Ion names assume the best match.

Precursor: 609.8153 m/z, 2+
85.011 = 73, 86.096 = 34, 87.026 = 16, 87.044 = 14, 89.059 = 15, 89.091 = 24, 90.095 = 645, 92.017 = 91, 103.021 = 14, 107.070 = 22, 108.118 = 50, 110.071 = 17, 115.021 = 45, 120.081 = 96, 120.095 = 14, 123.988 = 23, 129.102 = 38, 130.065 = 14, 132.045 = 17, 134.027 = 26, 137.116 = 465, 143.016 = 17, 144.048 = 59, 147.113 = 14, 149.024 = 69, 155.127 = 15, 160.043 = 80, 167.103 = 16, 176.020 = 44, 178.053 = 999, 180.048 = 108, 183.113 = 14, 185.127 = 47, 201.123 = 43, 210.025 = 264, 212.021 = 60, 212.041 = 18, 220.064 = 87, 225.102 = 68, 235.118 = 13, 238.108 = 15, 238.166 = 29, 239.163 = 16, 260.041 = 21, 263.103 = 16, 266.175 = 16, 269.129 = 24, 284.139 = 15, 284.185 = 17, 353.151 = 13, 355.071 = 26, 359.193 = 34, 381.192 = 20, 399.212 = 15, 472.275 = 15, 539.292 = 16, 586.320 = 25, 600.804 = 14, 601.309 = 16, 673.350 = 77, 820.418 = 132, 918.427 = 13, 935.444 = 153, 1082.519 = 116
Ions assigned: y1 +R[Label:13C(6)15N(4)] (185.127), y3 +SS (359.193), y4 +L (472.275), y5 +N (586.320), y6 +S (673.350), y7 +F (820.418), y8 +D (935.444), y9 +F (1082.519), b2 +K[Label:13C(6)15N(2)]F (284.185), b3 +D (399.212), y8-NH3 (918.427), b2-H2O (266.175), p-H2O^2+ (600.804), p-NH3^2+ (601.309), imm L/I (86.096), imm F (120.081)
Peptide: K[Label:13C(6)15N(2)]FDFSNLSSR[Label:13C(6)15N(4)]
Confidence: almost certain, 99%
Competing matches: none in contention
Share of listed intensity explained: 18%
Bonds covered: 8 of 9
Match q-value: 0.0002
Residues the ladder does not order: none

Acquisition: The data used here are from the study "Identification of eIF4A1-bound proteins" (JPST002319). The biological material was derived from Homo sapiens. The study identifies proteins bound to the translation initiation factor eIF4A1 in HEK293 cells. Lysates from unlabelled naive cells and heavy-labelled cells expressing SBP-tagged eIF4A1 were subjected to streptavidin pulldown and pooled for a single SILAC LC-MS/MS analysis. The sample: strain: HEK293; material: cells; extract: streptavidin pulldown; silac mix: light naive cells vs heavy SBP-tagged eIF4A1-expressing cells. Protein digestion was performed with trypsin. What were the spectra measured on? Q Exactive.